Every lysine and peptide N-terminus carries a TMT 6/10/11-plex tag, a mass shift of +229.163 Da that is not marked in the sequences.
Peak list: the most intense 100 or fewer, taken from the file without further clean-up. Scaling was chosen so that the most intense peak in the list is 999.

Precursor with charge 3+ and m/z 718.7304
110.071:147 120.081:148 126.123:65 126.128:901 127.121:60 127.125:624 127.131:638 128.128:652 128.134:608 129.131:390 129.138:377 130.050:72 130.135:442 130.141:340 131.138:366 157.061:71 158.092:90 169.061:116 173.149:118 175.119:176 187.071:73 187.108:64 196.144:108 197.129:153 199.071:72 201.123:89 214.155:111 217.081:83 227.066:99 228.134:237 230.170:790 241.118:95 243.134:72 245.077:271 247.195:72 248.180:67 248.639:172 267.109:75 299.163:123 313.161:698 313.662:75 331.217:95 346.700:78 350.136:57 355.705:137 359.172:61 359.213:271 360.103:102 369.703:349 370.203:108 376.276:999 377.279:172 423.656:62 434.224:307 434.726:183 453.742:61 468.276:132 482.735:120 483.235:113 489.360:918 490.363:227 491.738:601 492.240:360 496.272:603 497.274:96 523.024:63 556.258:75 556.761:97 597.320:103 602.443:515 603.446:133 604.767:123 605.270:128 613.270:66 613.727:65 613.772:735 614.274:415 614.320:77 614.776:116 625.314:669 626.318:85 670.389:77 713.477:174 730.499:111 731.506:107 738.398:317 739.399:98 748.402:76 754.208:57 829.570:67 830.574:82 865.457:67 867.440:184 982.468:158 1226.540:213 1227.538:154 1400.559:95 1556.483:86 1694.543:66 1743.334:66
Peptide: EHELEDEDVVQIIK
Confidence in the match: near certain, 99%
Modifications: only the fixed ones
Precursor error: +3.3 ppm
Backbone bonds with an ion: 13 of 13
Protein match: Developmentally regulated GTP binding protein 1 (DRG1, A8WE95)
Species: Pisum sativum
Neutral mass: 2153.169 Da
Residues whose order the peaks leave open: none
Annotation: 376.276 -> y1, 489.360 -> y2, 602.443 -> y3, 730.499 -> y4, 829.570 -> y5, 359.213 -> b1, 496.272 -> b2, 248.639 -> b2++, 625.314 -> b3, 313.161 -> b3++, 738.398 -> b4, 369.703 -> b4++, 867.440 -> b5, 434.224 -> b5++, 982.468 -> b6, 491.738 -> b6++, 556.258 -> b7++, 1226.540 -> b8, 613.772 -> b8++, 713.477 -> y4-NH3, 482.735 -> b6-H2O++, 604.767 -> b8-H2O++, 331.217 -> a1, 468.276 -> a2, 597.320 -> a3, 217.081 -> internal-ED-CO, 227.066 -> internal-ED-H2O, 228.134 -> internal-VQ, 243.134 -> internal-EL, 245.077 -> internal-ED, 267.109 -> internal-HE, 360.103 -> internal-DED, 110.071 -> immonium H, 230.170 -> intact tag, 126.123 -> reporter ion, 126.128 -> reporter ion, 127.121 -> reporter ion, 127.125 -> reporter ion, 127.131 -> reporter ion, 128.128 -> reporter ion, 128.134 -> reporter ion, 129.131 -> reporter ion, 129.138 -> reporter ion, 130.135 -> reporter ion, 130.141 -> reporter ion, 131.138 -> reporter ion, 313.662 -> b3++ isotope, 370.203 -> b4++ isotope, 377.279 -> y1 isotope, 434.726 -> b5++ isotope, 483.235 -> b6-H2O++ isotope, 490.363 -> y2 isotope, 492.240 -> b6++ isotope, 497.274 -> b2 isotope, 556.761 -> b7++ isotope, 603.446 -> y3 isotope, 605.270 -> b8-H2O++ isotope, 614.274 -> b8++ isotope, 614.776 -> b8++ 2nd isotope, 626.318 -> b3 isotope, 731.506 -> y4 isotope, 739.399 -> b4 isotope, 1227.538 -> b8 isotope

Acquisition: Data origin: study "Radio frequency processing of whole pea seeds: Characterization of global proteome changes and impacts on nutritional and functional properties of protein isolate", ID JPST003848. The origin of the sample is Lathyrus oleraceus subsp. oleraceus. Recorded for this sample: material: seed protein isolate. Digestion of the proteins employed trypsin. Precursors were fragmented using HCD; instrument: Q Exactive.